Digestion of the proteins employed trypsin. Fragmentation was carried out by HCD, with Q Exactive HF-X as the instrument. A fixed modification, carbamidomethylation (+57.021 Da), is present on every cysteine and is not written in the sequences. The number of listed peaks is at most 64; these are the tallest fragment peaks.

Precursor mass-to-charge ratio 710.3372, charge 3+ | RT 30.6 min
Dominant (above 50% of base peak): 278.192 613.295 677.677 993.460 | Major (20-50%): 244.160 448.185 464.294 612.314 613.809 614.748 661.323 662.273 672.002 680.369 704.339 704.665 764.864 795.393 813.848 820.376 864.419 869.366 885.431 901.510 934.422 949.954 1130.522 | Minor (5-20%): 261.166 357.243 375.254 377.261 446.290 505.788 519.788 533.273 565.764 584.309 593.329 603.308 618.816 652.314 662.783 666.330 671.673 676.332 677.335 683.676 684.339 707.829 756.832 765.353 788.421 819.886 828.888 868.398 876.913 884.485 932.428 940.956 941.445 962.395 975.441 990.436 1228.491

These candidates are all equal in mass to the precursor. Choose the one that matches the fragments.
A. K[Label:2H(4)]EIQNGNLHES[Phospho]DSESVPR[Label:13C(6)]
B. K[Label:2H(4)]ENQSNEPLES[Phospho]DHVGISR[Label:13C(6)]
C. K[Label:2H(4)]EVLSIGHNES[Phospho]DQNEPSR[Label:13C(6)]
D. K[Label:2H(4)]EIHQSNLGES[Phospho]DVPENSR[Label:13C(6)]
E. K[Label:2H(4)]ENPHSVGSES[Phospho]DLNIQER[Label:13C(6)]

Answer: A
In terms of matched b and y ions, the counts are 17 for A, 1 for B, 1 for C, 2 for D and 1 for E.

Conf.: 99%
Peaks accounted for:
mz,ion
677.677,p-H3PO4+++
993.460,y9-H3PO4
278.192,y2
864.419,y8-H3PO4
885.431,y16-H3PO4++
680.369,y6
704.665,p-NH3+++
464.294,y4
244.160,b2-H2O
901.510,b8
949.954,y17-H3PO4++
614.748,y10++
795.393,y7
1130.522,y10-H3PO4
869.366,y15-NH3++
704.339,p-H2O+++
813.848,y14++
934.422,y16++
764.864,y14-H3PO4++
261.166,y2-NH3
565.764,y10-H3PO4++
662.783,y11-NH3++
375.254,b3
446.290,y4-H2O
584.309,b10++
884.485,b8-NH3
828.888,y15-H3PO4++
519.788,b9++
707.829,y13-H3PO4++
962.395,y8
756.832,y13++
618.816,b11-H3PO4++
676.332,b12-H3PO4++
788.421,b7
377.261,y3
990.436,y17-NH3++
1228.491,y10
357.243,b3-H2O
593.329,y5